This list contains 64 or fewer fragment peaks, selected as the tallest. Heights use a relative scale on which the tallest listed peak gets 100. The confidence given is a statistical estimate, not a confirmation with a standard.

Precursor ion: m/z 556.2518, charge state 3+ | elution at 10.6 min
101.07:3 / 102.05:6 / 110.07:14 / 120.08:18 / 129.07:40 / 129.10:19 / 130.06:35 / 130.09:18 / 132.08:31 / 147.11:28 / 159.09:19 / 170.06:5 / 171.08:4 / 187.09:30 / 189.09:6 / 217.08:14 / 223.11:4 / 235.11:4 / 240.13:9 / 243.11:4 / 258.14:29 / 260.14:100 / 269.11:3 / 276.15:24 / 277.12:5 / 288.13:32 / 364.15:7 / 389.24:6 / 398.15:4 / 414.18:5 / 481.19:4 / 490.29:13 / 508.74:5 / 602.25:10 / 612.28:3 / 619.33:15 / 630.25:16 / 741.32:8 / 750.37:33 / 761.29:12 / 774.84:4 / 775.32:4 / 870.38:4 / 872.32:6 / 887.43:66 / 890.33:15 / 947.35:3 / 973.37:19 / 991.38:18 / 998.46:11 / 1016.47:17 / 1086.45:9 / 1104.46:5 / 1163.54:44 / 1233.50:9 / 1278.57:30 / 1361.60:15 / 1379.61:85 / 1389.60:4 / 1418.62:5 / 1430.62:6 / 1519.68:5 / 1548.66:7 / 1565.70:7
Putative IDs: {"TWTDFEHMETIEK": "99%"}
Mods: none | Share of listed intensity explained: 68% | Bond coverage: 12 of 12
Ion assignments: a2 260.14, y11 1379.61, y7 887.43, y9 1163.54, y6 750.37, b2 288.13, y10 1278.57, y2-H2O 258.14, y1 147.11, y2 276.15, y1-H2O 129.10, Imm-W 159.09, Imm-F 120.08, y1-NH3 130.09, y8 1016.47, y11-H2O 1361.60, y5 619.33, Imm-H 110.07, internal TD 217.08, y4 490.29, y8-H2O 998.46, y12 1565.70, y12-NH3 1548.66, internal TDF 364.15, Imm-E 102.05, y3 389.24, internal TD-CO 189.09, internal FEH 414.18, internal FE 277.12, y8^2+ 508.74, y12-NH3^2+ 774.84, internal EHM 398.15, internal HM 269.11

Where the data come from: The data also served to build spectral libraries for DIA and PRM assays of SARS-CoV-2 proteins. Protease used: trypsin. Run on Orbitrap Fusion Lumos.